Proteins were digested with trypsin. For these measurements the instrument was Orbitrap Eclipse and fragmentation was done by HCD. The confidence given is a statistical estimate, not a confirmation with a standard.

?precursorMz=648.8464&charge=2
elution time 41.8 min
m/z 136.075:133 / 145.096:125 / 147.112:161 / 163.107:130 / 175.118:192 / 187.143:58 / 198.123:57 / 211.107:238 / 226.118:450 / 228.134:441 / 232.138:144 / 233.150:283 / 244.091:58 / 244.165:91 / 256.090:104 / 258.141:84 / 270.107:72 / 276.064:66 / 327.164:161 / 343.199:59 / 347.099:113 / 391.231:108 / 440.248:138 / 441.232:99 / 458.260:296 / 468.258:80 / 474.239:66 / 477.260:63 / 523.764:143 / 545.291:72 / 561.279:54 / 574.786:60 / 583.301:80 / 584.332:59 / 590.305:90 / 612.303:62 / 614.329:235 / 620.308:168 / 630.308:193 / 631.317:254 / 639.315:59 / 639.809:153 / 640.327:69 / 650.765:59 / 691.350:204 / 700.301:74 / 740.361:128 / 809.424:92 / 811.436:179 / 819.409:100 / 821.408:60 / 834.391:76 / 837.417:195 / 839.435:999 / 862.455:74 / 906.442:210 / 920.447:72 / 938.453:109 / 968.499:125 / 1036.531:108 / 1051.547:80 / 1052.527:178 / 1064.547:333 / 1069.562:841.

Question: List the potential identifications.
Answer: VQTERPQPQTL
Certainty: 0.99
Lower-ranked matches: n/a

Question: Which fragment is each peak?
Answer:
mz,ion
233.150,y2 +TL
458.260,y4 +PQ
1069.562,y9
228.134,b2 +VQ
614.329,b5 +TER
839.435,b7 +PQ
1064.547,b9 +PQ
583.301,b10++ +T
343.199,y3-H2O
440.248,y4-H2O
441.232,y4-NH3
1051.547,y9-H2O
1052.527,y9-NH3
590.305,y10-H2O++
211.107,b2-NH3
574.786,b10-NH3++
811.436,a7
198.123,int. PQ-CO
226.118,int. PQ
327.164,int. PQT

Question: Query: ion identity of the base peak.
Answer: The peak at m/z 839.435 is the ion b7, which here means the first 7 residues (VQTERPQ), charge 1+.

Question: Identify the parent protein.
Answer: Dynactin subunit 6 (Dctn6, G3H615), residues 152 to 162.